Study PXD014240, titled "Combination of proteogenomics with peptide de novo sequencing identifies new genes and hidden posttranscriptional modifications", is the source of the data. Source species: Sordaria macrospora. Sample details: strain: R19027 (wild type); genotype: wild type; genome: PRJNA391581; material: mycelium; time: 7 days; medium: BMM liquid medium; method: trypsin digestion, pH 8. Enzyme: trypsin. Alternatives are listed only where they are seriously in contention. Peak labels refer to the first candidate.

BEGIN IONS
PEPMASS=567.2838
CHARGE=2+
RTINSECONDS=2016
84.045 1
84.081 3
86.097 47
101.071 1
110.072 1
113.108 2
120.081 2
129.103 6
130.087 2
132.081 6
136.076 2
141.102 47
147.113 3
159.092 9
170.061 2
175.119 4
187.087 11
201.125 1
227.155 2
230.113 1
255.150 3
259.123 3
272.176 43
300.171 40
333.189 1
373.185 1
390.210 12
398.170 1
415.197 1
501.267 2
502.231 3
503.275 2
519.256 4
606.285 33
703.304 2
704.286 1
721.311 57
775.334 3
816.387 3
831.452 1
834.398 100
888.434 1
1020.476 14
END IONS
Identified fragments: y1 +R (175.119), y3 +GT (333.189), y4 +G (390.210), y5 +E (519.256), y6 +S (606.285), y7 +D (721.311), y8 +I (834.398), y9 +W (1020.476), b2 +IW (300.171), y4-NH3 (373.185), y5-NH3 (502.231), y7-H2O (703.304), y7-NH3 (704.286), y8-H2O (816.387), a2 (272.176), int(WID) (415.197), imm. E-H2O (84.045), imm. L/I (86.097), imm. W (159.092)
Top candidate: IWIDSEGGTR (0.99)
Calculated mass: 1132.5513 Da
Share of listed intensity explained: 77%
Backbone bonds with an ion: 8 of 9
Source protein: Glutamine synthetase (SMACR_06609, A0A8S8ZPY6)
Location: 31-40
Precursor neutral mass: 1132.553 Da
Order not shown by the fragments: G8-T9